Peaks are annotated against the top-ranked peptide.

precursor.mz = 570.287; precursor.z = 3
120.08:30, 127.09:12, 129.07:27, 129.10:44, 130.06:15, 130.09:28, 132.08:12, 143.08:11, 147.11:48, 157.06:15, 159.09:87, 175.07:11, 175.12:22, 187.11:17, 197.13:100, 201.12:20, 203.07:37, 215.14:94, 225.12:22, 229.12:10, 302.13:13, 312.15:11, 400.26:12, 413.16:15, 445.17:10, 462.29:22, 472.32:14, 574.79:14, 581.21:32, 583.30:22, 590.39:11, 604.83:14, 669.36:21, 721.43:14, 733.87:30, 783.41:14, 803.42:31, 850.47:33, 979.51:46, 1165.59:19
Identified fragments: 215.14 -> a2 | 159.09 -> Imm-W | 147.11 -> y1 | 979.51 -> y8 | 129.10 -> y1-H2O | 203.07 -> int SD | 850.47 -> y7 | 130.09 -> y1-NH3 | 225.12 -> b2-H2O | 462.29 -> y4 | 583.30 -> y9^2 | 201.12 -> int IS | 1165.59 -> y9 | 721.43 -> y6 | 574.79 -> y9-NH3^2 | 302.13 -> int SDV | 312.15 -> b3-H2O | 590.39 -> y5 | 175.07 -> int SD-CO | 445.17 -> int WEE
Match: EISDVWEEMKTTLK
Match confidence: 0.99
PTMs: none | Formula: C75H121N17O26S | Calculated monoisotopic mass: 1707.8389 Da | Backbone bonds with an ion: 7 of 13 | Species: Homo sapiens | Precursor neutral mass: 1707.839 Da

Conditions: This sample is of Homo sapiens origin. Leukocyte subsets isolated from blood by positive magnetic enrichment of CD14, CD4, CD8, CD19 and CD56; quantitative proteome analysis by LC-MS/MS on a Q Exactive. Recorded for this sample: clinical group: rheumatoid arthritis; material: CD4+ T cells; treatment: tocilizumab; time: 4 months; method: LC-MS/MS Q Exactive. Frag. method: HCD.